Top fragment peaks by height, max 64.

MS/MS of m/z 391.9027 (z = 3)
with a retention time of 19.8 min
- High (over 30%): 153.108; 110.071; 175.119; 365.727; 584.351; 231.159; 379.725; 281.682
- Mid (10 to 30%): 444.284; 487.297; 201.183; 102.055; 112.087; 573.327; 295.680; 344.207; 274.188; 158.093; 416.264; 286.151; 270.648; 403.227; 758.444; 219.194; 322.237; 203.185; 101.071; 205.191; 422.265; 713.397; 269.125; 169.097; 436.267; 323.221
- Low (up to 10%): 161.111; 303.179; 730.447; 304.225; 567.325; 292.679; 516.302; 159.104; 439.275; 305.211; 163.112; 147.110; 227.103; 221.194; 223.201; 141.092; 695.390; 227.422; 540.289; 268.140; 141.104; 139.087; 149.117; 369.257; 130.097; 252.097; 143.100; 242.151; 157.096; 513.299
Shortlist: {"[iTRAQ8plex]-REPALQR": 0.99}
Modified residues: an iTRAQ 8-plex tag on the N-terminus; Chemical formula: C43[13C]7H88N17[15N]O14; Share of listed intensity explained: 44%; Precursor neutral mass: 1172.686 Da
Annotated peaks: 101.071: imm. Q; 102.055: imm. E; 112.087: imm. R-NH3; 158.093: y1-NH3; 175.119: y1; 231.159: b1 2+; 286.151: y2-NH3; 292.679: y5 2+; 295.680: b2 2+; 303.179: y2; 305.211: tag ion; 344.207: b3 2+; 379.725: b4 2+; 416.264: y3; 436.267: b5 2+; 487.297: y4; 567.325: y5-NH3; 573.327: b2-NH3; 584.351: y5; 695.390: y6-H2O; 713.397: y6; 730.447: a4; 758.444: b4

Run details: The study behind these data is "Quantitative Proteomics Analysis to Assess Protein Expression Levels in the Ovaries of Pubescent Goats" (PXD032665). Organism: Capra hircus. The sample: strain: Anhui white goat; material: ovary; itraq mix: prepubertal and pubertal ovaries. The sample was digested using trypsin. These spectra were measured on Q Exactive HF.